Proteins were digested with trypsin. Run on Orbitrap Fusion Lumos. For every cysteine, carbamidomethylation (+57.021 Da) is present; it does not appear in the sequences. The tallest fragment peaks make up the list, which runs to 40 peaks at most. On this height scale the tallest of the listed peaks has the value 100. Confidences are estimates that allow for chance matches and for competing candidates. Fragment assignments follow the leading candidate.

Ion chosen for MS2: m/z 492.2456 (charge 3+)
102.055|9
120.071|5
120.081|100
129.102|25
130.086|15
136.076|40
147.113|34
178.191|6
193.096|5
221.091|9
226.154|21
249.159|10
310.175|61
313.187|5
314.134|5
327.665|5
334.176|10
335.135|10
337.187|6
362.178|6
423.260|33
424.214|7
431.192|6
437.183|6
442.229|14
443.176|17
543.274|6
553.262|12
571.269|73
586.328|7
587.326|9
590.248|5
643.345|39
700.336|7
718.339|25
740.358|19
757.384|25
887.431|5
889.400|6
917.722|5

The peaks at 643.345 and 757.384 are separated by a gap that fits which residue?
Gap 114.039: asparagine (N), residue mass 114.043.

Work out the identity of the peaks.
F immonium 120.081, b5+ 571.269, y2+ 310.175, Y immonium 136.076, y5+ 643.345, y1+ 147.113, y3+ 423.260, y1-H2O+ 129.102, y6+ 757.384, b6+ 718.339, b2+ 226.154, y6-NH3+ 740.358, int(PSEE) 443.176, y1-NH3+ 130.086, b4+ 442.229, b5-H2O+ 553.262, int(GYL) 334.176, int(NGY) 335.135, int(GY) 221.091, E immonium 102.055, b4-H2O+ 424.214, b6-H2O+ 700.336, y4+ 586.328, a5+ 543.274, b8+ 889.400, b3+ 313.187, int(GY-CO) 193.096, y7-NH3+ 887.431, int(PSEEF) 590.248, int(PSE) 314.134

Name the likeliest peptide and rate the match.
KPSEEFNGYLYK
Assignment confidence: 99%

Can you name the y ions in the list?
y1, y2, y3, y4, y5 and y6.